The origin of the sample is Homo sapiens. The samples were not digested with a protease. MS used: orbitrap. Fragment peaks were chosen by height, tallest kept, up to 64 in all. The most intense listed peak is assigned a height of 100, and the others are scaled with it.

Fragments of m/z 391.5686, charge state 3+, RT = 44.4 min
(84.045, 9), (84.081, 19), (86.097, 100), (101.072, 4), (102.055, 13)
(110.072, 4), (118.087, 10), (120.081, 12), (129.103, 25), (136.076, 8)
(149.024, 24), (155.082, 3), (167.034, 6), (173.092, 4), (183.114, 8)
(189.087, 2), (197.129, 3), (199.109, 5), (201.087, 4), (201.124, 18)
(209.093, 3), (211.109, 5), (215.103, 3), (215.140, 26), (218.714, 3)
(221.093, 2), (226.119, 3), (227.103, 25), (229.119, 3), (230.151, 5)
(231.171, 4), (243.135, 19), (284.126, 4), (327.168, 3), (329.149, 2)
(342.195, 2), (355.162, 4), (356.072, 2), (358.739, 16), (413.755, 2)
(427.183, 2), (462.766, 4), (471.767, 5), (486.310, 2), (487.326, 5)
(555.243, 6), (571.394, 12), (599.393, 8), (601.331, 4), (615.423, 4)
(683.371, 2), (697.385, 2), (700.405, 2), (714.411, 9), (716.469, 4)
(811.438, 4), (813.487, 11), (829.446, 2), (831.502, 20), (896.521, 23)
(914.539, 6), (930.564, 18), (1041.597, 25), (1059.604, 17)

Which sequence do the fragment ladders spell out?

Charge 3+ and m/z 391.5686 put the neutral mass of the precursor at 1171.684 Da.

y ladder, read from the C-terminal end, beginning with water plus a proton (19.018):
y1 118.087: +99.069 = V
y2 231.171: +113.084 = L/I
y4 487.326: +256.155 = possibly K + Q
y5 615.423: +128.097 = K
y6 716.469: +101.046 = T
y7 831.502: +115.033 = D
y8 930.564: +99.062 = V
y9 1059.604: +129.040 = E
Interval from the last y ion to the full peptide (MH+): 113.09 = L/I

What the steps support is LEVDTK[256.155]LV; they leave the rest open. Each L may be isoleucine.

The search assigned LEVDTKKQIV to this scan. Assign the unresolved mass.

256.155: KQ, 256.154 by calculation
Its calculated mass is 1171.681 Da, and the precursor gives 1171.684.

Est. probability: 0.99
Identified fragments: 84.045: immonium E-H2O, 84.081: immonium K-NH3, 86.097: immonium L/I, 101.072: immonium Q, 102.055: immonium E, 118.087: y1, 201.124: internal-EV-CO, 211.109: internal-EV-H2O, 215.103: internal-VD, 215.140: a2, 229.119: internal-EV, 230.151: internal-TK, 231.171: y2, 243.135: b2, 358.739: y6++, 462.766: b8-H2O++, 471.767: b8++, 487.326: y4, 615.423: y5, 716.469: y6, 813.487: y7-H2O, 831.502: y7, 930.564: y8, 1041.597: y9-H2O, 1059.604: y9